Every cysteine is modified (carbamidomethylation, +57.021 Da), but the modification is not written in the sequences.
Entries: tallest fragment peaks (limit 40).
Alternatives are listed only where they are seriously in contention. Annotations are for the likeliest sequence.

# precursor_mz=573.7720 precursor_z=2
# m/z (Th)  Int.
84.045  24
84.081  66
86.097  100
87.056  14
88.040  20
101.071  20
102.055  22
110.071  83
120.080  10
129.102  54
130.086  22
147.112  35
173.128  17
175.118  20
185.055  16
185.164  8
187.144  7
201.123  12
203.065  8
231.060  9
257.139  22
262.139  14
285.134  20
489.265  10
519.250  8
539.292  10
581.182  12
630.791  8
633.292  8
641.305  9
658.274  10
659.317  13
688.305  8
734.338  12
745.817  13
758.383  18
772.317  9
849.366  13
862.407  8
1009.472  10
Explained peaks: 147.11 (y1); 262.14 (y2); 489.27 (y4); 862.41 (y7); 1009.47 (y8); 285.13 (b2); 658.27 (b5); 772.32 (b6); 129.10 (y1-H2O); 130.09 (y1-NH3); 257.14 (a2); 84.08 (Imm-K-NH3); 86.10 (Imm-L/I); 87.06 (Imm-N); 88.04 (Imm-D); 110.07 (Imm-H); 120.08 (Imm-F)
Candidates:
1. HFCNVNLDK (almost certain)
PTMs: only the fixed ones
Formula: C49H75N15O15S
Calculated mass: 1145.5288 Da
Matched intensity: 63%
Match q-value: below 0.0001
Source protein: Poly [ADP-ribose] polymerase (parp14rs1, A0A671W0L9)
Protein positions: 371-379
Species: Sparus aurata
Measured neutral mass: 1145.529 Da

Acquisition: Species sampled: Sparus aurata. Experimental condition: material: skin mucus; treatment: hypoxia. Proteins were cut into peptides with trypsin. Source instrument: Q Exactive.